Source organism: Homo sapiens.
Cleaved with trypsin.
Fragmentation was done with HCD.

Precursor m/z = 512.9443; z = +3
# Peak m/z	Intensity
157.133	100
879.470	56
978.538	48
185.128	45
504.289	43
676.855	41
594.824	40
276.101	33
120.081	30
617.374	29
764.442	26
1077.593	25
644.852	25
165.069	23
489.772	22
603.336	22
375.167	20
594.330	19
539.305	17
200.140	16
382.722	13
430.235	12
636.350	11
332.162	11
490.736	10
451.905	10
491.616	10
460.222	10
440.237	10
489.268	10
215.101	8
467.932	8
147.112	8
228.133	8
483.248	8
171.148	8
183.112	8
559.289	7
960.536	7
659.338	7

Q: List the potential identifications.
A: ALM(+15.99)QVVDFLSRNK - firm, 99%

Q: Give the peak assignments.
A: 147.112 is y1, 504.289 is y4, 617.374 is y5, 764.442 is y6, 382.722 is y6 2+, 879.470 is y7, 440.237 is y7 2+, 978.538 is y8, 489.772 is y8 2+, 1077.593 is y9, 539.305 is y9 2+, 603.336 is y10 2+, 676.855 is y11 2+, 489.268 is y12 3+, 185.128 is b2, 332.162 is b3, 460.222 is b4, 559.289 is b5, 960.536 is y8-H2O, 594.330 is y10-H2O 2+, 594.824 is y10-NH3 2+, 644.852 is y11-CH4SO 2+, 157.133 is a2, 200.140 is internal-QV-CO, 215.101 is internal-VD, 228.133 is internal-QV, 276.101 is internal-M(+15.99)Q, 375.167 is internal-M(+15.99)QV, 120.081 is Imm-F